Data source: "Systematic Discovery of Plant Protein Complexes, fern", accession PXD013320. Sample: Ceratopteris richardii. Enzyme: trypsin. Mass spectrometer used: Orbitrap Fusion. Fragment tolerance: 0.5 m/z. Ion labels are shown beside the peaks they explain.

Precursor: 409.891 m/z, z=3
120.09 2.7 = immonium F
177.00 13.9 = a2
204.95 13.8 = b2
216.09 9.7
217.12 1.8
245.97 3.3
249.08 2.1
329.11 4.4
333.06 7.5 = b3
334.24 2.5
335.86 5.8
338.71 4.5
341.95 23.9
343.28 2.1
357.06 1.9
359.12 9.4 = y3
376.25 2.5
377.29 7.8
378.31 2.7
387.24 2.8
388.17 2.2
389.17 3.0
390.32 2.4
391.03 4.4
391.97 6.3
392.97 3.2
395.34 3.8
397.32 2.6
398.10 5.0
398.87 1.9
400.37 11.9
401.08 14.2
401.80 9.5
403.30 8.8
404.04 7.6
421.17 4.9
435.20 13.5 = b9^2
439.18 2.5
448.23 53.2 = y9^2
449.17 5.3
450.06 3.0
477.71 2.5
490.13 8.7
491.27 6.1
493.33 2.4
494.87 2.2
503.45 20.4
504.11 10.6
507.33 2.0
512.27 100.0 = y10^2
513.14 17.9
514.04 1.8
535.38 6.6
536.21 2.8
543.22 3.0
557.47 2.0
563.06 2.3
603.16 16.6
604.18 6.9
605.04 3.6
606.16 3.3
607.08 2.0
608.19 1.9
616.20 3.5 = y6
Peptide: GFQAAHSGLIAR
Certainty: 99%
Modified residues: none; Bonds covered: 4 of 11; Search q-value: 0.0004; Protein: Glycosyltransferase (KP509_18G022700, A0A8T2SN74); Location: 413-424; Taxon: Ceratopteris richardii; Observed mass: 1226.651 Da; Stretches of unproven order: G1-F2, A4-H6, S7-L9, I10-R12